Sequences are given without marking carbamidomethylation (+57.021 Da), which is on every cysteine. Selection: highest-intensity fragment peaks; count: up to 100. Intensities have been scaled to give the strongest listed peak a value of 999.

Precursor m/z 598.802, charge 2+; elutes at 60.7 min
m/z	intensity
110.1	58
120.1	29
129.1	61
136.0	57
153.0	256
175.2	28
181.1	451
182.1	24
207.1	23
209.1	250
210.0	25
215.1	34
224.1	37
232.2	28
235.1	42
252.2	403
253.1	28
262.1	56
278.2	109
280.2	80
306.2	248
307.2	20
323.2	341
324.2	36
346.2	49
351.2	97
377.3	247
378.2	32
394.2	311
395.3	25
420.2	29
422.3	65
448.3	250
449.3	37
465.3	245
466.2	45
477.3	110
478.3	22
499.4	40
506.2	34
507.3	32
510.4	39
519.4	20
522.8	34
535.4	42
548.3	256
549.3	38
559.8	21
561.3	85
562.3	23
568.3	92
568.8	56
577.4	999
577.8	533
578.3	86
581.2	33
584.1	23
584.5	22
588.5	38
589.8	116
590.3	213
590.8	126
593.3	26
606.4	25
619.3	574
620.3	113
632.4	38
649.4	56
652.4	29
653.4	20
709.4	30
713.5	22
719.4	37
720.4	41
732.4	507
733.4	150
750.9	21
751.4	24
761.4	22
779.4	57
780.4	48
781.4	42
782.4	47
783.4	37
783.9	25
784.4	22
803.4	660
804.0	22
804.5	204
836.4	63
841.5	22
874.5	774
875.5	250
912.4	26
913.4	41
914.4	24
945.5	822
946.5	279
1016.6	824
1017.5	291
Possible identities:
#1 [Carbamyl]-HAAAALAAMNGR | 85%
Modified residues: carbamylation on the N-terminus; Chemical formula: C48H81N19O15S; Calculated mass: 1195.5880 Da; Cleavages seen: 11 of 11; Source protein: Cytotoxic granule associated RNA binding protein TIA1 (TIA1, P31483); Residues: 58-69; Neutral mass: 1195.589 Da; Order taken from the database: none
Annotated peaks: 1016.6 (y(11)), 945.5 (y(10)), 874.5 (y(9)), 803.4 (y(8)), 619.3 (y(6)), 732.4 (y(7)), 181.1 (b(1)), 252.2 (b(2)), 323.2 (b(3)), 394.2 (b(4)), 1017.5 (y(11) M+1), 946.5 (y(10) M+1), 548.3 (y(5)), 153.0 (a(1)), 448.3 (b(5)-NH3), 875.5 (y(9) M+1), 306.2 (b(3)-NH3), 465.3 (b(5)), 733.4 (y(7) M+1), 589.8 (precursor-H2O²⁺), 620.3 (y(6) M+1), 477.3 (y(4)), 578.3 (b(6)), 110.1 (imm H), 649.4 (b(7)), 346.2 (y(3)), 466.2 (b(5) M+1), 720.4 (b(8)), 549.3 (y(5) M+1), 449.3 (b(5)-NH3 M+1), 224.1 (a(2)), 215.1 (y(2)-NH3), 175.2 (y(1)), 232.2 (y(2)), 395.3 (b(4) M+1), 478.3 (y(4) M+1)

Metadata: The material is from Homo sapiens. The enzyme used for digestion was trypsin. Precursors were fragmented using HCD; instrument: Orbitrap Fusion Lumos. Fragment masses are of low resolution, good to about 0.5 m/z.